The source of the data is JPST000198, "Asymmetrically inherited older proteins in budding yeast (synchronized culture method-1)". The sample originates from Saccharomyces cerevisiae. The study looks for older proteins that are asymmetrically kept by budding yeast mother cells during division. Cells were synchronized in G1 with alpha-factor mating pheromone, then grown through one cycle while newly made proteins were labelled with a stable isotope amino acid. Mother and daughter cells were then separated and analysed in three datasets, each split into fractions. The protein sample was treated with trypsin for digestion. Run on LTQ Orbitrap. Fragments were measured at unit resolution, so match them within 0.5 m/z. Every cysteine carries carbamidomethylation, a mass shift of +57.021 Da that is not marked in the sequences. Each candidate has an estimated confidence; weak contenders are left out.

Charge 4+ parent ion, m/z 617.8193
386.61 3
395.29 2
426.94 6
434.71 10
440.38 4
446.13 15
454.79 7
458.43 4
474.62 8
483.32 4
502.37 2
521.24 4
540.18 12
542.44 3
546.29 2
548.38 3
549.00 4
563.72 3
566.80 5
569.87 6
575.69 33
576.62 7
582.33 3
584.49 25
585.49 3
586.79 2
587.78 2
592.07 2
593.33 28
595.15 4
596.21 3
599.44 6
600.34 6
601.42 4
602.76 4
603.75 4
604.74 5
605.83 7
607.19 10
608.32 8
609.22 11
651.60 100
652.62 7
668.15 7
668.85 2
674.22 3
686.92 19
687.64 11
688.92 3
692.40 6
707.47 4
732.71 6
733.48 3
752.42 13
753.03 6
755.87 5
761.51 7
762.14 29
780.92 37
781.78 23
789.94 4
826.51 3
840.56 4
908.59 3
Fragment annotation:
584.49: y10++
651.60: b12++
ID: AAEIQM(+15.99)VTVNNNIMAAPVM(+15.99)YKK
Chance of being right: 25%
Runners-up: AAEIQMVTVNNNIM(+15.99)AAPVM(+15.99)YKK, probability 10%; AAEIQM(+15.99)VTVNNNIM(+15.99)AAPVMYKK, probability 5%
Localization is not certain.
Precursor neutral mass: 2467.248 Da